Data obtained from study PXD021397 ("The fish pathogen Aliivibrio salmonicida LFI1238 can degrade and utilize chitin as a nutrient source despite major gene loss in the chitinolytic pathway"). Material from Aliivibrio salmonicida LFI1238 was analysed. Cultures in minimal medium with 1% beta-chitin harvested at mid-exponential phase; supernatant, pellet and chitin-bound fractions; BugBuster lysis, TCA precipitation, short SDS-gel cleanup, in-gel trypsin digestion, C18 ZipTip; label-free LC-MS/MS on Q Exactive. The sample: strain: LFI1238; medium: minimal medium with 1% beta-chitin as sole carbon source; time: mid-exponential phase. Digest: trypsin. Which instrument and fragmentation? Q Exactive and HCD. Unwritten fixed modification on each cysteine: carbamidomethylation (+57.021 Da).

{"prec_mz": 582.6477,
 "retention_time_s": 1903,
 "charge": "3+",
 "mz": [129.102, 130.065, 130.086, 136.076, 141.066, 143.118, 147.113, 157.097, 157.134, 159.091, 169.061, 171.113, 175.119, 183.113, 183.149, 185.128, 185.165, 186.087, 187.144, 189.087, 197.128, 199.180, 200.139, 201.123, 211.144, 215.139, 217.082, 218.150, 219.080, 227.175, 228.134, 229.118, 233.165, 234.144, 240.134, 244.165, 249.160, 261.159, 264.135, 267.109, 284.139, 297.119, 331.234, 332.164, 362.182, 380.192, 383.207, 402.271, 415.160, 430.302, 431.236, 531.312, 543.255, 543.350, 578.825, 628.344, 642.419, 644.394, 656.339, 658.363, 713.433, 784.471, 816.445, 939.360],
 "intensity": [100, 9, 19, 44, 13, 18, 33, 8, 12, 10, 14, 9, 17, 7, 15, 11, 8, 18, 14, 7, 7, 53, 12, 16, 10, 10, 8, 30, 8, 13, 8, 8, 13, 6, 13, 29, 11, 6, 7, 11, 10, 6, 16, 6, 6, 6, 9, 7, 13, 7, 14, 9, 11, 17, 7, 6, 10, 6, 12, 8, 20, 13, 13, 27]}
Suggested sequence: ANQYIDEKAPWVLAK
Confidence: 0.99
Formula: C81H124N20O23
Error: +3.7 ppm
Explained intensity: 40%
Bond coverage: 8 of 14
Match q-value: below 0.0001
Measured neutral mass: 1744.921 Da
Order not fixed by the main ion series: A1-N2, Q3-I5, D6-K8, P10-W11
Peak annotations:
129.102	y1-H2O+
136.076	immonium Y
147.113	y1+
218.150	y2+
713.433	y6+
130.086	y1-NH3+
186.087	b2+
331.234	y3+
201.123	y2-NH3+
169.061	b2-NH3+
784.471	y7+
200.139	y2-H2O+
159.091	immonium W
383.207	int PWV
578.825	y10++
430.302	y4+
297.119	b3-NH3+
Looks chimeric with: KLTTVVADTGDIEAIAK (3+), giving y4+ 402.271, y5+ 531.312, b5+ 543.350, b6+ 642.419, y6+ 644.394, y8+ 816.445